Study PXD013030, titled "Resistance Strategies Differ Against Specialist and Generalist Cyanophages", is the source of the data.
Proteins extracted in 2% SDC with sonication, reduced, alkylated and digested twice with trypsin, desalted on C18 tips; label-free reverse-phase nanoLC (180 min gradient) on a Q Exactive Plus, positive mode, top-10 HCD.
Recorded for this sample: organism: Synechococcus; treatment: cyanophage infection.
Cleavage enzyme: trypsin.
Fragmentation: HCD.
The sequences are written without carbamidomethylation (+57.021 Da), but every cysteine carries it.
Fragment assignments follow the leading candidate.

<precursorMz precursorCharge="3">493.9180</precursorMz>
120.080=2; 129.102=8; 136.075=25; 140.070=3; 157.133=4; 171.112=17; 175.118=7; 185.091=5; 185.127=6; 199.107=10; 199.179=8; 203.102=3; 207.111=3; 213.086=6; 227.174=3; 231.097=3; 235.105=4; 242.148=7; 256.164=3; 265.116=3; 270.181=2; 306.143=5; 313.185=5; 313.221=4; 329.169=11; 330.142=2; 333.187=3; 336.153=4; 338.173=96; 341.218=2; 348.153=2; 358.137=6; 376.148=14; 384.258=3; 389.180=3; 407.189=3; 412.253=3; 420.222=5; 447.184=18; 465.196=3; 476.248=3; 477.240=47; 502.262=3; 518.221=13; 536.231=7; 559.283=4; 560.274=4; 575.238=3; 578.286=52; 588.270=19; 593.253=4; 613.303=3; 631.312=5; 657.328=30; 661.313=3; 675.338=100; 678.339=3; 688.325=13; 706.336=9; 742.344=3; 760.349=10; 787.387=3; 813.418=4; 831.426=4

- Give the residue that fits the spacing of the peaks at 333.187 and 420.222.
  The peaks are 87.035 apart, matching serine (S) with residue mass 87.032.

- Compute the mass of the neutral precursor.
  The expression (m/z − 1.00728) × 3 evaluates to 1478.732 Da.

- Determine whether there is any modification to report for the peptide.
  None.

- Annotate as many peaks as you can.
    675.338 y(7)
  338.173 y(7)++
  578.286 y(6)
  477.240 y(5)
  657.328 y(7)-H2O
  136.075 imm Y
  447.184 b(4)-H2O
  171.112 int LG
  376.148 b(3)-H2O
  688.325 b(7)-H2O
  518.221 b(5)-H2O
  329.169 y(7)-H2O++
  199.107 int PT
  706.336 b(7)
  536.231 b(5)
  242.148 int ALG
  175.118 y(1)
  213.086 b(2)-H2O
  185.127 int AL
  631.312 b(6)-H2O
  420.222 y(4)
  306.143 int YAA
  313.185 int AALG
  831.426 y(9)
  235.105 int YA
  813.418 y(9)-H2O
  560.274 y(6)-H2O
  157.133 int AL-CO
  336.153 int TYA
  333.187 y(3)
  231.097 b(2)
  465.196 b(4)
  203.102 a(2)
  407.189 int TYAA
  207.111 int YA-CO
  678.339 a(7)
  256.164 int AAL
  787.387 b(8)-H2O
  265.116 int TY
  270.181 int LGV
  341.218 int ALGV

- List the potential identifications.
  ETYAALGVPTGSASR, 99%

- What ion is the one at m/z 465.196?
  Ion b(4) is the peak at m/z 465.196: the first 4 residues (ETYA), charge 1+.

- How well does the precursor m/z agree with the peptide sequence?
  The calculated value is m/z 493.9195, and the resulting error is -2.9 ppm.

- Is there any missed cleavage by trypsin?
  It has none.

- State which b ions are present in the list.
  b2, b4, b5 and b7.